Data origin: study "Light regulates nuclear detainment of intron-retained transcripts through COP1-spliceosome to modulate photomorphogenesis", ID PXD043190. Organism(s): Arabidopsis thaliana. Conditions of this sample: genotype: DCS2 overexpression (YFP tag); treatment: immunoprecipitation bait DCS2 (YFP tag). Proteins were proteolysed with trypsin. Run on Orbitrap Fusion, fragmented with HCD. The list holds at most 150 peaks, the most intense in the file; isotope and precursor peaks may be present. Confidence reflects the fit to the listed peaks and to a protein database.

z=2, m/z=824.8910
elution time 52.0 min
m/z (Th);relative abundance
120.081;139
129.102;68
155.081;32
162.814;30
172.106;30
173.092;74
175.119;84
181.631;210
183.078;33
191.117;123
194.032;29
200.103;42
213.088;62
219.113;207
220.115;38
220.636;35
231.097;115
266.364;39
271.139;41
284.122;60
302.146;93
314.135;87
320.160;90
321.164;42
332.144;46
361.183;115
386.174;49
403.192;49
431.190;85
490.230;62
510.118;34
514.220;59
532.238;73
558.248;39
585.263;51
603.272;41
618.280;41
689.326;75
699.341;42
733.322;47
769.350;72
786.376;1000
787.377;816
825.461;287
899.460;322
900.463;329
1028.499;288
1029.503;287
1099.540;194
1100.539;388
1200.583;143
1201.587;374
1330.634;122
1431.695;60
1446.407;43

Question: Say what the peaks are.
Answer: [(175.12, "y1 +R"), (361.18, "y3 +GE"), (490.23, "y4 +E"), (618.28, "y5 +Q"), (689.33, "y6 +A"), (786.38, "y7 +P"), (899.46, "y8 +L"), (1028.50, "y9 +E"), (1099.54, "y10 +A"), (1200.58, "y11 +T"), (219.11, "b2 +FA"), (320.16, "b3 +T"), (769.35, "y7-NH3"), (302.15, "b3-H2O"), (431.19, "b4-H2O"), (532.24, "b5-H2O"), (603.27, "b6-H2O"), (191.12, "a2"), (155.08, "internal AT-H2O"), (173.09, "internal AT"), (200.10, "internal AQ"), (213.09, "internal TE-H2O"), (231.10, "internal TE"), (314.14, "internal TET-H2O"), (332.14, "internal TET"), (120.08, "F immonium"), (220.12, "b2 13C"), (321.16, "b3 13C"), (787.38, "y7 13C"), (900.46, "y8 13C"), (1029.50, "y9 13C")]

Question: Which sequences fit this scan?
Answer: FATETAELPAQEGER - near certain, 99%

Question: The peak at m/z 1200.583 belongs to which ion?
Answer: m/z 1200.583 is assigned as y11, that is, the last 11 residues (TAELPAQEGER), charge 1+.